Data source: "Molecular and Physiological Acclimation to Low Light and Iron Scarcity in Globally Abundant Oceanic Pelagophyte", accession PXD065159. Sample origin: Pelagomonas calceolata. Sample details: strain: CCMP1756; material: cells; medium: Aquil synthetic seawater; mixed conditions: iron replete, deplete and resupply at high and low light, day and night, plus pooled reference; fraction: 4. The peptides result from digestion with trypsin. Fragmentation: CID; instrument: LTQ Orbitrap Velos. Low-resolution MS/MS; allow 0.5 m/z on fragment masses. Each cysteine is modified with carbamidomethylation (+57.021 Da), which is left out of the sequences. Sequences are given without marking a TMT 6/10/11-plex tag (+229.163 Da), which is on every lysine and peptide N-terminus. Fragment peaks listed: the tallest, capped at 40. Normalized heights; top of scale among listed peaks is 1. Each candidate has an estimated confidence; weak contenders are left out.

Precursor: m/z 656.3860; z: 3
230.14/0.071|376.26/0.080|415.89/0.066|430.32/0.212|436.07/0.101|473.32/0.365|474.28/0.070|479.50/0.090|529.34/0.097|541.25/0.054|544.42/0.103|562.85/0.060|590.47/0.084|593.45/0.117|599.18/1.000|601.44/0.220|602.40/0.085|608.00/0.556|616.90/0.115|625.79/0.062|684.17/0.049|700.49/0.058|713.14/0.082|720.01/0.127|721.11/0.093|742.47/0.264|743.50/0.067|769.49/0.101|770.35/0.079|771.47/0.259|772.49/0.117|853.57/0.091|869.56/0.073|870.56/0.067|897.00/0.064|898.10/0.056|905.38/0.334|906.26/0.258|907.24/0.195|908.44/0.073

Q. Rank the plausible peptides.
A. SLVGAGRPNDAVGPAK
Confidence: high, 98%

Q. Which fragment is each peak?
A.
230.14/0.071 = ?|376.26/0.080 = y1|415.89/0.066 = ?|430.32/0.212 = b2|436.07/0.101 = b7^2|473.32/0.365 = ?|474.28/0.070 = ?|479.50/0.090 = ?|529.34/0.097 = b3|541.25/0.054 = b9^2|544.42/0.103 = y3|562.85/0.060 = ?|590.47/0.084 = ?|593.45/0.117 = ?|599.18/1.000 = b10^2|601.44/0.220 = y4|602.40/0.085 = y4 13C|608.00/0.556 = ?|616.90/0.115 = ?|625.79/0.062 = ?|684.17/0.049 = b12^2|700.49/0.058 = y5|713.14/0.082 = ?|720.01/0.127 = y13^2|721.11/0.093 = ?|742.47/0.264 = ?|743.50/0.067 = ?|769.49/0.101 = y14^2|770.35/0.079 = ?|771.47/0.259 = y6|772.49/0.117 = y6 13C|853.57/0.091 = b7-NH3|869.56/0.073 = y7-NH3|870.56/0.067 = b7|897.00/0.064 = ?|898.10/0.056 = ?|905.38/0.334 = ?|906.26/0.258 = ?|907.24/0.195 = ?|908.44/0.073 = ?

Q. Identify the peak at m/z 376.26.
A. Ion: y1. m/z: 376.26. Corresponds to the last residue (K), charge 1+.

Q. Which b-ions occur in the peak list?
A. b2, b3, b7, b9, b10 and b12.

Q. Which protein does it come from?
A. Uncharacterized protein (PECAL_6P13490, A0A8J2T2V7), residues 496 to 511.

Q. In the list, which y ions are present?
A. y1, y3, y4, y5, y6, y13 and y14.